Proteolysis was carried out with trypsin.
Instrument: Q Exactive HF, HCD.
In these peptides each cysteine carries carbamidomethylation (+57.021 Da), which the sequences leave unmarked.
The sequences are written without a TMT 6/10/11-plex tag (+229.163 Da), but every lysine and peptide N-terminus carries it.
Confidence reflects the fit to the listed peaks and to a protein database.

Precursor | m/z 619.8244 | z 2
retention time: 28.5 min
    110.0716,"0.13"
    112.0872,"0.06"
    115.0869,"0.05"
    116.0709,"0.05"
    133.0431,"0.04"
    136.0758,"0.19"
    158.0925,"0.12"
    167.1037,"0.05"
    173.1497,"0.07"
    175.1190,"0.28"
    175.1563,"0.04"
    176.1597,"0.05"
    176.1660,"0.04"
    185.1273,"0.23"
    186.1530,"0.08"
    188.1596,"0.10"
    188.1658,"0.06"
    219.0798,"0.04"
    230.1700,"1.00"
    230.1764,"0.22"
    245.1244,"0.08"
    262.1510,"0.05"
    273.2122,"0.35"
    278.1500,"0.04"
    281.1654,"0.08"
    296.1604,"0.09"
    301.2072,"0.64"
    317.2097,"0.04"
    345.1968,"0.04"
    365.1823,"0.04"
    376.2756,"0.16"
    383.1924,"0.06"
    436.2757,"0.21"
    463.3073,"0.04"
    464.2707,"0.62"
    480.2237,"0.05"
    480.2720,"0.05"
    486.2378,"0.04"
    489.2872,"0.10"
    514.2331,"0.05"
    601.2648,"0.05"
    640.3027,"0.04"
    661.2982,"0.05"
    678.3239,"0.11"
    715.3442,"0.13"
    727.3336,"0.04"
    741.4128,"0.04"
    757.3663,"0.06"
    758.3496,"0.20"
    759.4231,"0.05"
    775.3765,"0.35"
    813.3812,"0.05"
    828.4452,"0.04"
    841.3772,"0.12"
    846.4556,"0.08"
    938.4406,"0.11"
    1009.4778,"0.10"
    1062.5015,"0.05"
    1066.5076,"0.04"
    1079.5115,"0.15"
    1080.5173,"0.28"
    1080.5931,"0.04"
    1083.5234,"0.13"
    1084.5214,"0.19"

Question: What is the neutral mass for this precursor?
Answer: Neutral mass: 1237.634 Da; formula: (m/z − 1.00728) × 2.

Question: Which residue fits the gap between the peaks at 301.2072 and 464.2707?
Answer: It works out to 163.0635, which fits tyrosine (Y) (residue mass 163.0633).

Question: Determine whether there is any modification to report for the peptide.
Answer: No modification to report.

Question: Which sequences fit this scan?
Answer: AYPPTSMSR
Confidence: 0.99

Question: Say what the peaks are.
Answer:
112.0872 → imm. R-17
136.0758 → imm. Y
158.0925 → y1-17
175.1190 → y1
219.0798 → int SM
230.1700 → cleaved tag
245.1244 → y2-17
262.1510 → y2
273.2122 → a1
278.1500 → int PPT-18
296.1604 → int PPT
301.2072 → b1
383.1924 → int PPTS
436.2757 → a2
464.2707 → b2
480.2237 → y4
514.2331 → int PPTSM
601.2648 → int PPTSMS
661.2982 → y6-17
678.3239 → y6
741.4128 → b5-18
757.3663 → y7-18
758.3496 → y7-17
759.4231 → b5
775.3765 → y7
828.4452 → b6-18
846.4556 → b6
938.4406 → y8

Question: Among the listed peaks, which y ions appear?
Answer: y1, y2, y4, y6, y7 and y8.

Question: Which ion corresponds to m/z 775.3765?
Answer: The annotation at m/z 775.3765 is y7, which stands for the last 7 residues (PPTSMSR), charge 1+.